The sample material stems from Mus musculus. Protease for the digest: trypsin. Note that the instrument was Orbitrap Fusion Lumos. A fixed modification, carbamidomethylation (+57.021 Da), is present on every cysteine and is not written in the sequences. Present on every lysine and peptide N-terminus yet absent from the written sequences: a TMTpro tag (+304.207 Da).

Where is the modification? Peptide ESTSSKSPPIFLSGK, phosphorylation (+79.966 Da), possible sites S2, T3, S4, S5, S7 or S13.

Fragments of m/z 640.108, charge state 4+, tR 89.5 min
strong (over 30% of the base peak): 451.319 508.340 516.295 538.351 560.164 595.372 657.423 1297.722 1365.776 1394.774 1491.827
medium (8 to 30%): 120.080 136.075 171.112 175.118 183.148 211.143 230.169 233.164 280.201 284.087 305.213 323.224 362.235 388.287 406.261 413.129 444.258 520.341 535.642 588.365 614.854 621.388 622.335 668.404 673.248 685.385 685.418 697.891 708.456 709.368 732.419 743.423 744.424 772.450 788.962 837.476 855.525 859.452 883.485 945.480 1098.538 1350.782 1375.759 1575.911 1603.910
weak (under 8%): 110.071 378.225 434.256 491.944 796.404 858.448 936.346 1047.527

With the modification at S7, the peptide reads ESTSSKS(ph)PPIFLSGK. Compatible with b_6++ at 614.854 and b_5+ at 796.404: S7. Not compatible: S5. A modification at S7 accounts for b_6++ at 614.854, b_4+ at 709.368 and b_5+ at 796.404, whereas one at S4 does not. What is seen for b_6++ at 614.854, b_3+ at 622.335 and b_4+ at 709.368 fits S7 and does not fit T3.

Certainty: confident, 99%
Peaks accounted for: 451.319 y_1+, 508.340 y_2+, 595.372 y_3+, 708.456 y_4+, 855.525 y_5+, 434.256 b_1+, 622.335 b_3+, 709.368 b_4+, 796.404 b_5+, 614.854 b_6++, 1297.722 b_7-H3PO4+, 1394.774 b_8-H3PO4+, 697.891 b_8-H3PO4++, 1491.827 b_9-H3PO4+, 406.261 a_1+, 120.080 imm(F), 305.213 intact tag